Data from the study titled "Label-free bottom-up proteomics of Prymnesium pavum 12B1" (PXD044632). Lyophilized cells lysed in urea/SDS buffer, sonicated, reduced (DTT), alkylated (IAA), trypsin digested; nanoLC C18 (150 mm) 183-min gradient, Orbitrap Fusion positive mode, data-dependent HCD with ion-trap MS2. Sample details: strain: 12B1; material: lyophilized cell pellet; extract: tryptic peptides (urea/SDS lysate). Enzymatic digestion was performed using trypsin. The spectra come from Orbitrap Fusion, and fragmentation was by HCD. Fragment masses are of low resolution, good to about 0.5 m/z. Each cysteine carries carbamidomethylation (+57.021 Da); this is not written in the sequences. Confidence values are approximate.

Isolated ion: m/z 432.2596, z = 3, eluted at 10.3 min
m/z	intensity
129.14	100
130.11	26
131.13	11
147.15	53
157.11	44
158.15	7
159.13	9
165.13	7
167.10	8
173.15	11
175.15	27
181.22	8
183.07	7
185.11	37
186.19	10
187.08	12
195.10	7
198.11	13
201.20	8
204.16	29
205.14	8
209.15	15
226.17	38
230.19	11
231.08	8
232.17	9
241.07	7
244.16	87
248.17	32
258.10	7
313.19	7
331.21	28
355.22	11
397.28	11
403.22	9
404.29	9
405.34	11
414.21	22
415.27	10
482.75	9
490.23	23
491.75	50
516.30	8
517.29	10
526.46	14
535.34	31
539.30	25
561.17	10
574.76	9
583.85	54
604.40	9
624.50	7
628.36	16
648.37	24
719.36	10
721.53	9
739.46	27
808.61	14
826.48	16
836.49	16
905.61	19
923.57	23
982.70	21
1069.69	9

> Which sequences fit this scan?
1) ALKLASHSRGVR - 0.90

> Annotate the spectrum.
b2-H2O 167.10
y1 175.15
b2 185.11
y4^2+ 244.16
y3 331.21
b9^2+ or y9-H2O^2+ 482.75
y9^2+ 491.75
b11^2+ 561.17
b7 721.53
b8 808.61
y9 982.70

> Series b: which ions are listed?
b2, b7, b8 and b11.

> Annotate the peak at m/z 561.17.
That peak, m/z 561.17, is b11^2+: the first 11 residues (ALKLASHSRGV), charge 2+.